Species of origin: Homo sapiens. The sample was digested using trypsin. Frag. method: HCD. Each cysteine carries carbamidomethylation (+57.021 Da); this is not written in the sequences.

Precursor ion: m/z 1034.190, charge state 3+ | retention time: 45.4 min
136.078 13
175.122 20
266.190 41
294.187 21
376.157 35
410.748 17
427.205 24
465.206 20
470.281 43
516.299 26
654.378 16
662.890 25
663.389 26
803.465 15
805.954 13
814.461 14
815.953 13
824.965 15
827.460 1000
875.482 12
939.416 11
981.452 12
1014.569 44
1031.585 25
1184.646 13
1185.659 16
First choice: [Acetyl]-YVVLFFYPLDFTFVCPTEIIAFSNR
Assignment confidence: low, 50%
Close rivals: none of these (low, 50%)
Ions assigned:
* 136.078 = immonium Y
* 175.122 = y1
* 1184.646 = b9
* 1185.659 = b9 isotope